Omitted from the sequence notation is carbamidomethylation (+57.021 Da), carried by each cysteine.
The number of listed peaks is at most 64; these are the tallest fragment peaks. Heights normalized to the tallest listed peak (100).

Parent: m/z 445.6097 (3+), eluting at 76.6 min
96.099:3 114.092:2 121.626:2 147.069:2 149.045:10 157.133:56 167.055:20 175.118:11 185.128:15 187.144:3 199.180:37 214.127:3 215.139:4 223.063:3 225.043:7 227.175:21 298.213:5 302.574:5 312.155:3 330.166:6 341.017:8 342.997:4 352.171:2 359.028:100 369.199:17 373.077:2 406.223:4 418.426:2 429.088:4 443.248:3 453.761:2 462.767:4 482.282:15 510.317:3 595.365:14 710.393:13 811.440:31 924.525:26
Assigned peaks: 175.118 [y1 +R], 369.199 [y3 +GH], 482.282 [y4 +L], 595.365 [y5 +I], 710.393 [y6 +D], 811.440 [y7 +T], 406.223 [y7 2+], 924.525 [y8 +L], 462.767 [y8 2+], 185.128 [b2 +AI], 298.213 [b3 +I], 352.171 [y3-NH3], 453.761 [y8-H2O 2+], 157.133 [a2], 187.144 [int LT-CO], 199.180 [int II-CO], 215.139 [int LT], 227.175 [int II], 312.155 [int LTD-H2O], 330.166 [int LTD], 443.248 [int LLTD]
Putative peptide: AIILLTDILGHR
Probability: 0.99
Alternative assignments: nothing close
Molecular formula: C61H107N17O16
Calculated mass: 1333.8082 Da
Error: -0.7 ppm
Share of listed intensity explained: 62%
Backbone bonds with an ion: 9 of 11
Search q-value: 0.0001
Organism: Aspergillus brasiliensis
Measured neutral mass: 1333.807 Da

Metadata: Sample from Aspergillus brasiliensis CBS 101740. Experimental condition: strain: CBS 101740; material: conidia; treatment: untreated control; dose: 0 J/cm2. The digest was prepared with trypsin. Analysis was carried out on Q Exactive HF.